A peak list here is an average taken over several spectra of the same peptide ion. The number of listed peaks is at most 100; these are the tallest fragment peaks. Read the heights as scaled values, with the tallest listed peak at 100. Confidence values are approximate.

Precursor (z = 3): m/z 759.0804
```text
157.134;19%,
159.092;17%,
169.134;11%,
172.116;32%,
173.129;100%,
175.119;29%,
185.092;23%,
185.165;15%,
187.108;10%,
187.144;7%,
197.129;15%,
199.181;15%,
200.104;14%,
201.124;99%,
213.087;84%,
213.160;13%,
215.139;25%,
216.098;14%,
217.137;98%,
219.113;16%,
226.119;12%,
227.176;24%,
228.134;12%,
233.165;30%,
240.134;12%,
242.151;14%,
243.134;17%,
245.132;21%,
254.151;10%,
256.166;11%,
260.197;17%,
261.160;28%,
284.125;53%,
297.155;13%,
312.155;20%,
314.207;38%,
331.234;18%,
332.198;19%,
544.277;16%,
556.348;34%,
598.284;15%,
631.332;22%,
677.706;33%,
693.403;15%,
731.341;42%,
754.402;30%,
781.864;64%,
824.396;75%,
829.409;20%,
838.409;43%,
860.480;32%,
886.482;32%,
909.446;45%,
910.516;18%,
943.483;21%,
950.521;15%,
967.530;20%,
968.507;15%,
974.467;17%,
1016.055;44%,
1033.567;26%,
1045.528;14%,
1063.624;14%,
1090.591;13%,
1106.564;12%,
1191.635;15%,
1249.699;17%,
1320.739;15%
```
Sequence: MIPDVSQALAWLEKHPQALK
Match probability: 0.99
Modified residues: none
Protein match: Glutamate--cysteine ligase (gshA, P0A6W9)
Protein positions: 1-20
Stretches of unproven order: M1-I2, D4-L9, L12-K14, P16-Q17, L19-K20
Fragment annotation:
| m/z | ion |
|---|---|
| 159.092 | imm W |
| 217.137 | a2+ |
| 245.132 | b2+ |
| 256.166 | internal-ALA |
| 260.197 | y2+ |
| 297.155 | internal-PQA |
| 312.155 | internal-PDV |
| 314.207 | y3-NH3+ |
| 331.234 | y3+ |
| 556.348 | y5+ |
| 598.284 | internal-PDVSQA |
| 677.706 | y18+++ |
| 693.403 | y6+ |
| 824.396 | b8-H2O+ |
| 967.530 | y17++ |
| 1016.055 | y18++ |
| 1063.624 | y9+ |
| 1249.699 | y10+ |
| 1320.739 | y11+ |

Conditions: The sample was sourced from Escherichia coli. MS/MS fragmentation: HCD.